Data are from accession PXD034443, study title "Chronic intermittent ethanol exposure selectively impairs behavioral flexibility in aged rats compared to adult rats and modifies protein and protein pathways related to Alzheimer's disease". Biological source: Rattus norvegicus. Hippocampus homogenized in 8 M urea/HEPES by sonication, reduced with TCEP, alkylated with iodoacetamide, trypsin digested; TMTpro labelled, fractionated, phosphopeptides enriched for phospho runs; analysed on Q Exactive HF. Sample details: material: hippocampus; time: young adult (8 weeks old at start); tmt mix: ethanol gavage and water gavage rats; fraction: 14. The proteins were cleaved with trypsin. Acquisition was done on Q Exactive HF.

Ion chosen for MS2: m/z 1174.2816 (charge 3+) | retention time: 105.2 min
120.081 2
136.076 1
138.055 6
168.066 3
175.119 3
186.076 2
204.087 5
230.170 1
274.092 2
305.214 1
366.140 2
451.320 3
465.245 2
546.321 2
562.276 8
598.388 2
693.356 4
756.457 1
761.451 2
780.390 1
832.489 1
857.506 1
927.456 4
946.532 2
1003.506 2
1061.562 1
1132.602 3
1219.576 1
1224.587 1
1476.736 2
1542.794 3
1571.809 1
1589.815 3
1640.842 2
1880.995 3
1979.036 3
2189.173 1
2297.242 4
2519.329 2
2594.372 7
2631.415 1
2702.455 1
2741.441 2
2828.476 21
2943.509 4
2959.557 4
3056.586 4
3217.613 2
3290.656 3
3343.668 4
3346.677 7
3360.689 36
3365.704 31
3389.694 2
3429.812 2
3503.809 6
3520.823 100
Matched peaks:
mz,ion
175.119,y1 +R
562.276,y4 +NC[Carbamidomethyl]L
1003.506,y9
1219.576,y11 +SE
1542.794,y14 +PLL
1880.995,y18
2297.242,y21 +LFR
2594.372,y24 +PAE
2741.441,y25 +F
2828.476,y26 +S
2943.509,y27 +D
3056.586,y28 +L
465.245,b1 +[TMTpro]-C[Carbamidomethyl]
693.356,b3 +LD
780.390,b4 +S
927.456,b5 +F
1224.587,b8 +PAE
1640.842,b11 +LFR
1979.036,b15
2189.173,b17 +PL
2631.415,b21
2702.455,b22 +A
2959.557,b25 +AAD
3520.823,parent
120.081,immonium F
305.214,tag ion
Candidate: [TMTpro]-C[Carbamidomethyl]LDSFPAELFRPGALPLLSELAAADNC[Carbamidomethyl]LR
Probability: 0.99
Mods: a TMTpro tag on the N-terminus, carbamidomethylation on C1 and carbamidomethylation on C27 | Chemical formula: C150[13C]7H251N39[15N]2O46S2 | Theoretical neutral mass: 3519.8179 Da | Bonds covered: 15 of 28 | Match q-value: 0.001 | Protein match: Leucine rich repeat containing 47 (Lrrc47, F1LT49) | Position in protein: 186-214 | Species: Rattus norvegicus | Cleavage: one end was not made by the enzyme | Residues the ladder does not order: P6-E8, L9-R11, P12-L15, P16-L17, S19-E20, A23-D25, N26-L28